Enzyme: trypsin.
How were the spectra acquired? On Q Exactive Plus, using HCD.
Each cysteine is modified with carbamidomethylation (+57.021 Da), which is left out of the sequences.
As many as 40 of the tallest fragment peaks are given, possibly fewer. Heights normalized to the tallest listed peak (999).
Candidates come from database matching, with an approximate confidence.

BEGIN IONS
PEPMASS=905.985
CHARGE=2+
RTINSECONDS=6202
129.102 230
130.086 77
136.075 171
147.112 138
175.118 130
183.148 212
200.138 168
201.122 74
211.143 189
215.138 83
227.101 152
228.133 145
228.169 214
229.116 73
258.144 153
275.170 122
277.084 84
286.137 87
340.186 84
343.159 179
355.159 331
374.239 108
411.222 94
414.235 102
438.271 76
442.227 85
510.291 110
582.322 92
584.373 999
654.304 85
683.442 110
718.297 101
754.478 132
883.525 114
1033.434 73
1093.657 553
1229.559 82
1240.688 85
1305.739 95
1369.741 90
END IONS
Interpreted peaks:
ion	m/z
y1-H2O+	129.102
y1-NH3+	130.086
y1+	147.112
int(PL-CO)	183.148
int(VQ-CO)	200.138
int(DL-CO)	201.122
int(PL)	211.143
int(VQ)	228.133
int(DL)	229.116
a3+	258.144
y2+	275.170
int(EM[+15.9949])	277.084
b3+	286.137
int(PLE)	340.186
b4+	343.159
y3+	374.239
int(PLEA)	411.222
a5+	414.235
int(PLVQ)	438.271
b5+	442.227
int(PLEAV)	510.291
y5+	584.373
b7-CH4SO+	654.304
y6+	683.442
b7+	718.297
y7+	754.478
y8+	883.525
y10+	1093.657
y11+	1240.688
y12-CH4SO+	1305.739
y12+	1369.741
Match: GDLGVEM[+15.9949]PLEAVPLVQK
Probability: 0.99
Modified residues: oxidation on M7
Theoretical neutral mass: 1809.9546 Da
Matched intensity: 79%
Cleavages seen: 12 of 16
Precursor neutral mass: 1809.955 Da
Order not fixed by the main ion series: G1-L3, P8-L9, P13-L14